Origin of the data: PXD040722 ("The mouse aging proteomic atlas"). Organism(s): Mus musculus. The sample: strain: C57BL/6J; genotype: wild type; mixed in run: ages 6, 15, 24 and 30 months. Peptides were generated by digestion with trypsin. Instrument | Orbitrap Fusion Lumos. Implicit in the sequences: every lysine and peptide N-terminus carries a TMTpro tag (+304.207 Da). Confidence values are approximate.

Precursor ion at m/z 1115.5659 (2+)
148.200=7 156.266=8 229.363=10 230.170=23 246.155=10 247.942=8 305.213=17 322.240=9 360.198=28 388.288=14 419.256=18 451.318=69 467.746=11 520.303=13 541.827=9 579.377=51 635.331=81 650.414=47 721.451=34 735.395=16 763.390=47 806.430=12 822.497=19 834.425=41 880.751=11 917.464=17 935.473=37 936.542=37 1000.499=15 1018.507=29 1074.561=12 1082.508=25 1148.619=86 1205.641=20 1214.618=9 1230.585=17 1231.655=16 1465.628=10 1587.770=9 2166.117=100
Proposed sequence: NTDQATM[Oxidation]PDNTAAQK (prob. 99%)
Elemental formula: C79[13C]14H154N22[15N]4O34S | Matched intensity: 69% | Cleavages seen: 13 of 14 | Source protein: Myosin-14 (Myh14, Q6URW6) | Observed mass: 2229.117 Da | Residues the ladder does not order: P8-D9
Labelled peaks:
| m/z | ion |
|---|---|
| 451.318 | y(1) |
| 579.377 | y(2) |
| 650.414 | y(3) |
| 721.451 | y(4) |
| 822.497 | y(5) |
| 936.542 | y(6) |
| 1148.619 | y(8) |
| 419.256 | b(1) |
| 520.303 | b(2) |
| 635.331 | b(3) |
| 763.390 | b(4) |
| 834.425 | b(5) |
| 935.473 | b(6) |
| 1082.508 | b(7) |
| 1231.655 | y(9)-CH4SO |
| 917.464 | b(6)-H2O |
| 1018.507 | b(7)-CH4SO |
| 1230.585 | b(9)-CH4SO |
| 735.395 | a(4) |
| 806.430 | a(5) |
| 305.213 | whole tag |